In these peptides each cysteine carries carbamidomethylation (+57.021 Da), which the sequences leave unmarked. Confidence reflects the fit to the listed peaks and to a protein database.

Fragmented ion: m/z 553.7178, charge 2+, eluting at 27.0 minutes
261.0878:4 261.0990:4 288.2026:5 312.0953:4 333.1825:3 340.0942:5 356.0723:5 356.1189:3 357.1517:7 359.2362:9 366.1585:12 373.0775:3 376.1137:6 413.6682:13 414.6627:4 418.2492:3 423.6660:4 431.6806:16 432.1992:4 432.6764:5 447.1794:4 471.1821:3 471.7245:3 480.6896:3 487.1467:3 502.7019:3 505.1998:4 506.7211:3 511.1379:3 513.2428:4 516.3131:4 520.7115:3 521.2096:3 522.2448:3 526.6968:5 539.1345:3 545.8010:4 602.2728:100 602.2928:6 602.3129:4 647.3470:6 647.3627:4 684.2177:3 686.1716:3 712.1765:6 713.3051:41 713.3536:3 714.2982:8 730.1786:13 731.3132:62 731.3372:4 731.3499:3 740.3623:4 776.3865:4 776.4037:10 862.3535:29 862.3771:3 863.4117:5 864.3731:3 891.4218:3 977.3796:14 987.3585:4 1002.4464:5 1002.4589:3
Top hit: EDMEY(ph)ALR (99%)
PTMs: phosphorylation on Y5 | Precursor error: +5.3 ppm | Intensity explained: 61% | Bond coverage: 6 of 7 | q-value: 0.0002 | Precursor neutral mass: 1105.421 Da
Marked peaks: 288.2026 is y2 +LR; 359.2362 is y3 +A; 602.2728 is y4 +Y(ph); 731.3132 is y5 +E; 366.1585 is y5^2; 862.3535 is y6 +M; 431.6806 is y6^2; 977.3796 is y7 +D; 376.1137 is b3 +EDM; 713.3051 is y5-H2O; 357.1517 is y5-H2O^2; 487.1467 is b4-H2O; 730.1786 is b5-H2O; 261.0878 is internal ME; 373.0775 is internal EY(ph)

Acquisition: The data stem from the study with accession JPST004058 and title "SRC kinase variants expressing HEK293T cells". Sample origin: Homo sapiens. The sample: strain: HEK293T; material: cell lysate; extract: TiO2 phosphopeptide enrichment. The proteins underwent trypsin digestion.